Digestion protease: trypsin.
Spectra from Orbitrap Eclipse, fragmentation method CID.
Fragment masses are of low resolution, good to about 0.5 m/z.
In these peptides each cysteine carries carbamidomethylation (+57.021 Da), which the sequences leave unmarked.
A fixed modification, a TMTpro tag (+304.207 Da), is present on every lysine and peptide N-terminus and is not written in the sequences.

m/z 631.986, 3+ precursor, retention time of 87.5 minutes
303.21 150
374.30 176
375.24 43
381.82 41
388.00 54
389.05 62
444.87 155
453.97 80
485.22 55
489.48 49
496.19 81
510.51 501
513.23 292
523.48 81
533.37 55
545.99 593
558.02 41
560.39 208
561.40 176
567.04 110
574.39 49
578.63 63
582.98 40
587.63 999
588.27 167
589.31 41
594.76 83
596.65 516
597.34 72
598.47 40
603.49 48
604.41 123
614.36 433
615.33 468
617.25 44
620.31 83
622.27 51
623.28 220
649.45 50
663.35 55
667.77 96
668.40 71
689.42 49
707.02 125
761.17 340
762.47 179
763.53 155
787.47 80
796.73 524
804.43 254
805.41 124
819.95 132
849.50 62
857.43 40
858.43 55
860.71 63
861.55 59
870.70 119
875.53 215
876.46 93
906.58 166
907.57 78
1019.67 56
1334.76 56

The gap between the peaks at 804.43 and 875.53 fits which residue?
The step is 71.10; alanine (A) has residue mass 71.04 and matches it.

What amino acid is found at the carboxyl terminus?
Arginine, i.e. R.

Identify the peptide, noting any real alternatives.
GWDVSGLADEWAQR
Probability correct: 99%
Not ruled out: none

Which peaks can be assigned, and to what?
303.21: y2+, 374.30: y3+, 375.24: y3+ iso1, 510.51: b7++, 523.48: y9++, 545.99: b8++, 558.02: y10-H2O++, 560.39: y4+, 567.04: y10++, 603.49: b9++, 663.35: b3+, 667.77: b10++, 689.42: y5+, 761.17: b11++, 762.47: b4+, 796.73: b12++, 804.43: y6+, 805.41: y6+ iso1, 849.50: b5+, 857.43: y7-H2O+, 858.43: y7-NH3+, 860.71: b13++, 875.53: y7+, 876.46: y7+ iso1, 906.58: b6+, 907.57: b6+ iso1, 1019.67: b7+, 1334.76: b10+

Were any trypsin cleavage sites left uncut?
The peptide contains none.

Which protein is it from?
DNA-directed RNA polymerase subunit beta (rpoB, A0A5P2BEC6), residues 929 to 942.